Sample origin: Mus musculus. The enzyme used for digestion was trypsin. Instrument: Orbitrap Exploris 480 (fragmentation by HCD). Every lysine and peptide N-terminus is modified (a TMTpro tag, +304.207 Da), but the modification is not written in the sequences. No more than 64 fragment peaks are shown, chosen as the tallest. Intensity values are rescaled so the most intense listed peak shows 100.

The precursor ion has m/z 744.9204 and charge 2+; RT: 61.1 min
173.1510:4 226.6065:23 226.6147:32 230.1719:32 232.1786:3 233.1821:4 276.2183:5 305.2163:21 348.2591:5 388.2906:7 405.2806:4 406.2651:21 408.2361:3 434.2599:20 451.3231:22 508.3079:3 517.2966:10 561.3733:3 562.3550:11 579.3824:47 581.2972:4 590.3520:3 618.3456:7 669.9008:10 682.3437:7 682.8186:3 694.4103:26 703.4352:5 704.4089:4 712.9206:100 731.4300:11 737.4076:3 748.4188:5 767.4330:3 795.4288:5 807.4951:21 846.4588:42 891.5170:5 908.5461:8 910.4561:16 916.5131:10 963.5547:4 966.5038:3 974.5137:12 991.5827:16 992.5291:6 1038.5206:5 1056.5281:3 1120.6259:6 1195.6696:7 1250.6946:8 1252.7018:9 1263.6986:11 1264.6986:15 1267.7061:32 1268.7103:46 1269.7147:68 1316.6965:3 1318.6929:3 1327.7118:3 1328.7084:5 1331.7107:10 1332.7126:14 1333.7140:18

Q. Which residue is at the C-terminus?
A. Lysine, K.

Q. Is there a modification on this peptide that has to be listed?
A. Yes. Modification(s): oxidation on M2.

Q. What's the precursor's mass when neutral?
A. Result 1487.826 Da; calc: (m/z − 1.00728) × 2.

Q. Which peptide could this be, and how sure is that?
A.
1) EM[+15.9949]TLDQK (99%)

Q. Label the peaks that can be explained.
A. 305.2163 = intact tag, 406.2651 = a1, 434.2599 = b1, 451.3231 = y1, 517.2966 = b2-CH4SO, 561.3733 = y2-H2O, 562.3550 = y2-NH3, 579.3824 = y2, 581.2972 = b2, 618.3456 = b3-CH4SO, 682.3437 = b3, 694.4103 = y3, 712.9206 = precursor-CH4SO++, 731.4300 = b4-CH4SO, 767.4330 = a4, 795.4288 = b4, 807.4951 = y4, 846.4588 = b5-CH4SO, 891.5170 = y5-NH3, 908.5461 = y5, 910.4561 = b5, 974.5137 = b6-CH4SO, 991.5827 = y6-CH4SO, 1038.5206 = b6

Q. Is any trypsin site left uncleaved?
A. The peptide contains none.